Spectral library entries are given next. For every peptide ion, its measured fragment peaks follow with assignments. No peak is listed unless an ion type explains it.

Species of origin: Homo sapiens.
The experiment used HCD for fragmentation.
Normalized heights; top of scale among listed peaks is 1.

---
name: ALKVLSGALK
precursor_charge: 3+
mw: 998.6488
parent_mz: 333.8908
mz: [117.066, 129.102, 130.087, 145.062, 147.113, 157.134, 185.129, 185.165, 200.176, 201.125, 213.160, 216.098, 228.172, 242.187, 260.197, 313.226, 329.182, 331.234, 341.255, 388.256, 394.283, 399.265, 399.762, 408.271, 412.292, 457.278, 464.814, 475.288, 525.378, 570.363, 588.372, 669.430, 687.439, 815.536]
rel_int: [0.021, 1.000, 0.200, 0.065, 0.301, 0.380, 0.085, 0.013, 0.020, 0.015, 0.017, 0.215, 0.032, 0.138, 0.280, 0.040, 0.115, 0.092, 0.068, 0.293, 0.081, 0.025, 0.054, 0.080, 0.320, 0.030, 0.014, 0.479, 0.030, 0.024, 0.224, 0.075, 0.325, 0.016]
annotation: ["internal-SG-CO", "y1-H2O", "y1-NH3", "internal-SG", "y1", "a2", "b2", "internal-VL-CO", "internal-KV-CO", "internal-LS", "internal-VL", "internal-SGA", "internal-KV", "y2-H2O", "y2", "b3", "internal-LSGA", "y3", "internal-LKV", "y4", "b4-H2O", "y8-H2O++", "y8-NH3++", "y8++", "b4", "y5-H2O", "y9++", "y5", "b5", "y6-H2O", "y6", "b7", "y7", "y8"]
Certainty: 99%